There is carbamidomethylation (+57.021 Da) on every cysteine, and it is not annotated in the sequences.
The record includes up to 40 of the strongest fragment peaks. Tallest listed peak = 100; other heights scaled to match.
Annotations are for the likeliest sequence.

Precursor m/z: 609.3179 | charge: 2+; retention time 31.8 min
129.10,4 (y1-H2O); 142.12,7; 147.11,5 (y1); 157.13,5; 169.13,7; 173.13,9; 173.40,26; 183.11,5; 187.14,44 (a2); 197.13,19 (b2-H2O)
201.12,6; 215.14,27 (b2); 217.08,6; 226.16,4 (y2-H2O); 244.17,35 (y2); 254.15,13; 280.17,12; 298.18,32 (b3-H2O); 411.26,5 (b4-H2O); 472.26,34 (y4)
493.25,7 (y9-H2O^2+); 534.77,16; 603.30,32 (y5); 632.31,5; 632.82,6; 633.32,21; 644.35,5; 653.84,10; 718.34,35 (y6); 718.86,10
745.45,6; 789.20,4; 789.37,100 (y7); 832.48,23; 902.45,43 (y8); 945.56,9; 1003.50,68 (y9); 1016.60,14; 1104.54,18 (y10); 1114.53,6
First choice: LTTLADMPMPK
Est. probability: 0.99
Molecular formula: C53H92N12O16S2 | Monoisotopic mass: 1216.6196 Da | Intensity explained: 69% | Bonds covered: 9 of 10 | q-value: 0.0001 | Source protein: Protease HtpX homolog (htpX, A0A0D8FRW7) | Taxon: Ferrimicrobium acidiphilum | Stretches of unproven order: P8-M9
Likely also present: VTAISGDVLTLK [z=2] - b2 at 201.12, y7 at 745.45, y8 at 832.48, y9 at 945.56, y10 at 1016.60

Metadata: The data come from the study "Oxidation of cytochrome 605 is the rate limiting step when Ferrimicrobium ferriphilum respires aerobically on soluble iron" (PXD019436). Source organism: Ferrimicrobium acidiphilum DSM 19497. Experimental condition: run type: fraction series; strain: DSM 19497; material: cells; fraction: basic reverse phase fraction 11. Digested with trypsin. Instrument used: Orbitrap Fusion. Fragmentation used: HCD.